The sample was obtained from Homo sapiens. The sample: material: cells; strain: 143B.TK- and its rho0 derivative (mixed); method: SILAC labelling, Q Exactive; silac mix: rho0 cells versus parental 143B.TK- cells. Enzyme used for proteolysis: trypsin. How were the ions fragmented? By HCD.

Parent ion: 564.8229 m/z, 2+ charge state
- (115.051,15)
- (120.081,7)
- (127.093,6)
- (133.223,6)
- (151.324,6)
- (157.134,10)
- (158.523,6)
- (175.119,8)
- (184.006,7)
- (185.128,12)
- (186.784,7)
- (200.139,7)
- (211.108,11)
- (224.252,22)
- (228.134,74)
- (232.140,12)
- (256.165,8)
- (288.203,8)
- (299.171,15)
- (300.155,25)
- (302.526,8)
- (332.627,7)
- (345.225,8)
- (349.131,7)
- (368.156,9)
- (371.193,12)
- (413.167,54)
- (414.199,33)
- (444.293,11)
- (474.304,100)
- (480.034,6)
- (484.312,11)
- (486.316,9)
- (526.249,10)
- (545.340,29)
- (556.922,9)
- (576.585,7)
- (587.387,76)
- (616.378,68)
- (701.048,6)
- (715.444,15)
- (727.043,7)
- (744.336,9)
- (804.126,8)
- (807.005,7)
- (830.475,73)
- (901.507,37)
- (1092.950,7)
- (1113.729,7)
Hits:
* (+43.01)-ALADVATVLGR | near certain
Mass error: +1.2 ppm
Organism: Homo sapiens
Precursor neutral mass: 1127.631 Da
Explained peaks:
115.051 → b1
157.134 → LA-CO internal
175.119 → y1
185.128 → LA internal
200.139 → a2
228.134 → b2
232.140 → y2
299.171 → b3
300.155 → LAD internal
345.225 → y3
414.199 → b4
444.293 → y4
545.340 → y5
616.378 → y6
715.444 → y7
830.475 → y8
901.507 → y9